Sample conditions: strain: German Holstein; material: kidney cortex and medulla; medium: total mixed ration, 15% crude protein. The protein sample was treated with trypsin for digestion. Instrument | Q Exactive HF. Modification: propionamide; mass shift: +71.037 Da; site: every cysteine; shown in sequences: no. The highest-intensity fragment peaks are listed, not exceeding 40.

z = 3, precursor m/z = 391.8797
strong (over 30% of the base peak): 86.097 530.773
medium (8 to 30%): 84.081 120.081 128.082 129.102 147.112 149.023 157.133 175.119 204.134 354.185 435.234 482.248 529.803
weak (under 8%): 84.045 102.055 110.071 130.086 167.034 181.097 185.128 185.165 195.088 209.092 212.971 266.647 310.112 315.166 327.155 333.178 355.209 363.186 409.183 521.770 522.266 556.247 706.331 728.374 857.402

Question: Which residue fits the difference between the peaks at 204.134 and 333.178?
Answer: gap=129.044; residue=glutamate (E); residue mass=129.043

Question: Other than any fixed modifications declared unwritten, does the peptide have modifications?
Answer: No.

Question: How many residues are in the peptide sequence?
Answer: 10 residues long.

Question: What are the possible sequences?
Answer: IPTRPFEEGK
Estimated confidence: 0.99

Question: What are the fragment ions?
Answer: Imm-L/I at 86.097, y(9)++ at 530.773, y(9)+++ at 354.185, Imm-F at 120.081, y(1)-H2O at 129.102, y(2) at 204.134, Imm-K-NH3 at 84.081, y(1) at 147.112, y(8)++ at 482.248, y(1)-NH3 at 130.086, y(3)-H2O at 315.166, Imm-E at 102.055, Imm-E-H2O at 84.045, y(9)-NH3++ at 522.266, y(9)-H2O++ at 521.770, int(PTRPFE) at 728.374, int(PTR) at 355.209, y(3) at 333.178